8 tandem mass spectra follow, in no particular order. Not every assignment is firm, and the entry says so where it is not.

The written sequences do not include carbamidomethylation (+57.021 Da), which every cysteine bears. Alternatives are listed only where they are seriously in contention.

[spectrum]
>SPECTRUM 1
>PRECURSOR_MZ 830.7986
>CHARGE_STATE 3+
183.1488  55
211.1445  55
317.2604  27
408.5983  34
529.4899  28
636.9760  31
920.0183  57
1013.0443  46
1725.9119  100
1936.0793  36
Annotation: PI-CO internal = 183.15, PI internal = 211.14, y19²⁺ = 920.02, y20²⁺ = 1013.04, y18 = 1725.91
Possible peptides:
1. GVVPIWLGGDALGGAVNIVTNSKPR - 60%

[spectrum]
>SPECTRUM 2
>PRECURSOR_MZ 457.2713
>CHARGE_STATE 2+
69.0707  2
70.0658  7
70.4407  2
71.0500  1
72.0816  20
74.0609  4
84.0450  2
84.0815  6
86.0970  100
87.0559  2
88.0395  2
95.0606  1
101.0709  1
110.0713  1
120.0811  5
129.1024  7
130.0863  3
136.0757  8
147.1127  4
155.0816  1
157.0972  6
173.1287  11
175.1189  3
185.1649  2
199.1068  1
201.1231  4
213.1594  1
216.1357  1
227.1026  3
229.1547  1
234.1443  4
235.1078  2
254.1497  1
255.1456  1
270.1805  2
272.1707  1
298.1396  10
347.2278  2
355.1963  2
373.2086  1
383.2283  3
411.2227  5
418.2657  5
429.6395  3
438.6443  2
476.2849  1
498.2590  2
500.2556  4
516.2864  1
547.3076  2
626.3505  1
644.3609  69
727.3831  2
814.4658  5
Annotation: imm(P) = 70.07, imm(V) = 72.08, imm(E-H2O) = 84.05, imm(K-NH3) = 84.08, imm(L/I) = 86.10, a2 = 129.10, y1-NH3 = 130.09, y1 = 147.11, b2 = 157.10, PE-CO internal = 199.11, y4-NH3²⁺ = 201.12, y2-H2O = 216.14, PE internal = 227.10, y2 = 234.14, b3 = 270.18, PEA internal = 298.14, y3 = 347.23, IPEA internal = 411.22, y4 = 418.27, PEALS internal = 498.26, y5 = 547.31, y6-H2O = 626.35, y6 = 644.36, y8 = 814.47
Possible peptides:
1. VGIPEALSK - 99%
Chemical formula: C41H72N10O13
Calculated monoisotopic mass: 912.5280 Da

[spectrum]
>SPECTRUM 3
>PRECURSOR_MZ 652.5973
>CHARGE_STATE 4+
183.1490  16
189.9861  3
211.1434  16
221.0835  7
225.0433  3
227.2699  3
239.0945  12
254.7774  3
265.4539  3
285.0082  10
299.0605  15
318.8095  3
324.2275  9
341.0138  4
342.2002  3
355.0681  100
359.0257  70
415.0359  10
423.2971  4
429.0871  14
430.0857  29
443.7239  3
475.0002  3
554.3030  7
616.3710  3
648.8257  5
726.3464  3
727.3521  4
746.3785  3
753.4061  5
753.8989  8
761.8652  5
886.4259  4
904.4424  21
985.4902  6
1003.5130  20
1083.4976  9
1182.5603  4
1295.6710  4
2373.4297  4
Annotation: b11²⁺ = 648.83, b6 = 727.35, y13²⁺ = 753.41, b13-NH3²⁺ = 761.87, b8-H2O = 985.49, b8 = 1003.51
Possible peptides:
1. NNPKCIYLVHGENLPAEELRIK - 60%

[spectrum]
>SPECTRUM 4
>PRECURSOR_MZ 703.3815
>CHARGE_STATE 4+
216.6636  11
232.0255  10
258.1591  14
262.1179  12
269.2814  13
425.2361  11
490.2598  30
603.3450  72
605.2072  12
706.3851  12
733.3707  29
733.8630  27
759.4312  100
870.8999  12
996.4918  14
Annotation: FN internal = 262.12, y5 = 490.26, y6 = 603.35, b14²⁺ = 733.37, y8 = 759.43
Possible peptides:
1. LVGEALQKDPNNADLVFNLGVLSANAK - 60%

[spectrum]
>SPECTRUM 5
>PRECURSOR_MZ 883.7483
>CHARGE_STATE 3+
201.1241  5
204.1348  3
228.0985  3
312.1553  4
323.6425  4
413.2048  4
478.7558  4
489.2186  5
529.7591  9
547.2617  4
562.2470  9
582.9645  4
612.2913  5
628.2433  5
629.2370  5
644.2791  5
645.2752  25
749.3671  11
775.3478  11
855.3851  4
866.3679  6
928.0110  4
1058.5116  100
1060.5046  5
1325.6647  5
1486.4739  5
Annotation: a2 = 201.12, y2 = 204.13, b3-H2O = 312.16, b4-H2O = 413.20, y10²⁺ = 529.76, y5 = 562.25, y10 = 1058.51
Possible peptides:
1. DLTTAGASASDIM(+15.99)NNIPSVNVDQDGK - 60%

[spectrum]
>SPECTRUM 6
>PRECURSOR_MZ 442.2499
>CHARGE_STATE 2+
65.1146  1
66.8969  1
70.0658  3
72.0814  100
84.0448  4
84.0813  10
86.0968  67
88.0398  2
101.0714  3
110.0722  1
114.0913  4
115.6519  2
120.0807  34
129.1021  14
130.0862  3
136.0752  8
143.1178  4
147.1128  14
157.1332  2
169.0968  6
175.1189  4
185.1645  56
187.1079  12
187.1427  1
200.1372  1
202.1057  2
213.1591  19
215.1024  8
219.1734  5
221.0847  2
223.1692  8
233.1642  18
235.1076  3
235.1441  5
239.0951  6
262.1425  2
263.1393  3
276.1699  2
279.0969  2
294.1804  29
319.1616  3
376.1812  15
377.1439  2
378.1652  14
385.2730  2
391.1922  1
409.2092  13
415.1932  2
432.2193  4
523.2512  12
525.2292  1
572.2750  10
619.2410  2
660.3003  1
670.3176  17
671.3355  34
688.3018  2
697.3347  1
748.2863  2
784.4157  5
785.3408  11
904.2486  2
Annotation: imm(V) = 72.08, imm(K-NH3) = 84.08, imm(L/I) = 86.10, imm(D) = 88.04, imm(F) = 120.08, y1-H2O = 129.10, y1-NH3 = 130.09, imm(Y) = 136.08, y1 = 147.11, a2 = 185.16, b2 = 213.16, VY-CO internal = 235.14, VY internal = 263.14, y2-H2O = 276.17, YD internal = 279.10, y2 = 294.18, VYD internal = 378.17, y3-H2O = 391.19, y3 = 409.21, VYDF internal = 525.23, y4 = 572.28, y5 = 671.34, y6 = 784.42
Possible peptides:
1. VIVYDFK - 99%
Chemical formula: C44H66N8O11
Calculated monoisotopic mass: 882.4851 Da

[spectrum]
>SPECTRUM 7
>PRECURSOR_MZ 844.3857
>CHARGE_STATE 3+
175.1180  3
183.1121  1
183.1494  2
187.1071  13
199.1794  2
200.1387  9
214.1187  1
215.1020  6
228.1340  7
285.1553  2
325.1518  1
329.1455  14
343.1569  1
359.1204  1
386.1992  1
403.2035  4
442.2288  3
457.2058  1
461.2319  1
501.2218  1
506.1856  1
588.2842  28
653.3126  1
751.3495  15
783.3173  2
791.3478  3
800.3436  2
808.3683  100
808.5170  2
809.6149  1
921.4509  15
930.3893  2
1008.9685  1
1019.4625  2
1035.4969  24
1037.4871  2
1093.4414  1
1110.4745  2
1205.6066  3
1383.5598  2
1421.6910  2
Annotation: y1 = 175.12, a2 = 187.11, NL-CO internal = 200.14, VN internal = 214.12, b2 = 215.10, NL internal = 228.13, GLN internal = 285.16, b3 = 329.15, NDE internal = 359.12, y3 = 403.20, b4 = 442.23, NLND internal = 457.21, y8²⁺ = 461.23, NDEF internal = 506.19, y5 = 588.28, y6 = 751.35, b7-NH3 = 783.32, y7-NH3 = 791.35, b7 = 800.34, y7 = 808.37, y8 = 921.45, b8-NH3 = 930.39, y9 = 1035.50, b9-NH3 = 1093.44, b9 = 1110.47, y11 = 1205.61, b12 = 1383.56, y13 = 1421.69
Possible peptides:
1. DVNLNDEFYDTGLNIGYGQNNR - 99%
Chemical formula: C108H159N31O40
Calculated monoisotopic mass: 2530.1361 Da

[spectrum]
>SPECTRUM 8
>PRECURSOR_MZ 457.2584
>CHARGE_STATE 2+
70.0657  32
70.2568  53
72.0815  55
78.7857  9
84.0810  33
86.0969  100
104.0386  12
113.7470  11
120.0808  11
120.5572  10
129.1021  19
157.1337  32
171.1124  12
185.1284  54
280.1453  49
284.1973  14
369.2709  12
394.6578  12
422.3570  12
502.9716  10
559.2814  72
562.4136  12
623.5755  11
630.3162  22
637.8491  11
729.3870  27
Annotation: imm(P) = 70.07, imm(V) = 72.08, imm(L/I) = 86.10, a2 = 157.13, AV internal = 171.11, b2 = 185.13, y5²⁺ = 280.15, b3 = 284.20, y5 = 559.28, y6 = 630.32, y7 = 729.39
Possible peptides:
1. LAVAPEGTR - 90%
Chemical formula: C39H68N12O13
Calculated monoisotopic mass: 912.5029 Da

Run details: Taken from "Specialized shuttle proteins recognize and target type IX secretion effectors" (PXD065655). Material from Flavobacterium johnsoniae was analysed. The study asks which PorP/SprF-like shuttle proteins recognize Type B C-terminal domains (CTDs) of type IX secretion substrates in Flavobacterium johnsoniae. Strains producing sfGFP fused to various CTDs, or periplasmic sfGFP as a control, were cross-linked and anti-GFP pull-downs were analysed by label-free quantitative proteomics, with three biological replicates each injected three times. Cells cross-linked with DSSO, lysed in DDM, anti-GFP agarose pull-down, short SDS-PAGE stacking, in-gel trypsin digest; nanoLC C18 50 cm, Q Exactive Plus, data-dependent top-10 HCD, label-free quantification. The peptides result from digestion with trypsin. Spectra were acquired on Q Exactive Plus. Charge deconvolution was applied to those fragments whose charge was readable.